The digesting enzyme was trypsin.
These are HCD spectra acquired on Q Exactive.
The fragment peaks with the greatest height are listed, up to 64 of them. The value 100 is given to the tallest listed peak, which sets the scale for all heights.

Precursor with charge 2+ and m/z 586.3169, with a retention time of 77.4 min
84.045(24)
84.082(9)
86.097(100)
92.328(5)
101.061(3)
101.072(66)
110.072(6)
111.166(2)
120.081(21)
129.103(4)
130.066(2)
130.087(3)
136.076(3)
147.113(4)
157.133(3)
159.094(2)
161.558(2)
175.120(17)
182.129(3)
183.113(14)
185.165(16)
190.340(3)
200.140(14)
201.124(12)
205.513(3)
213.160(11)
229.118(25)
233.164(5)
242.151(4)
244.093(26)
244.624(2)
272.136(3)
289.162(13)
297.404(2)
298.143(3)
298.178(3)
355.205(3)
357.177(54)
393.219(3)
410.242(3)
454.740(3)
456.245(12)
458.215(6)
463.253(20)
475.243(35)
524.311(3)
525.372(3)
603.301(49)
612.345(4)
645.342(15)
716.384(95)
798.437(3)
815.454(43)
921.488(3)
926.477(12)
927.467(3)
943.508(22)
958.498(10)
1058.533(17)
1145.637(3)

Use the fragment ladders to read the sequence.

The neutral mass calculated from the precursor m/z 586.3169 and charge 2+ is 1170.619 Da.

y series, C-terminal end first, starting from the mass of water plus a proton (19.018):
y1 175.120: +156.102 = R
y2 289.162: +114.042 = N
y3 475.243: +186.081 = W
y4 603.301: +128.058 = Q
y5 716.384: +113.083 = L/I
y6 815.454: +99.070 = V
y7 943.508: +128.054 = Q
y8 1058.533: +115.025 = D
Taking the last y ion from MH+ leaves 113.09 = L/I

b series, read from the N-terminus, beginning at a proton (1.007):
b2 229.118: +228.111 = a gap, perhaps D + L/I, or E + V, or M + P
b3 357.177: +128.059 = Q
b4 456.245: +99.068 = V

Match = LDQVLQWNR, mass (calc.) = 1170.615 Da. These steps cannot tell L from I.

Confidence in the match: 99%
Peak identities:
175.120,y1
289.162,y2
475.243,y3
603.301,y4
716.384,y5
815.454,y6
943.508,y7
1058.533,y8
229.118,b2
357.177,b3
456.245,b4
272.136,y2-NH3
458.215,y3-NH3
926.477,y7-NH3
201.124,a2
185.165,internal-VL-CO
213.160,internal-VL
242.151,internal-LQ
244.093,internal-DQ
84.045,Q-NH3 immonium
86.097,L/I immonium
101.072,Q immonium
159.094,W immonium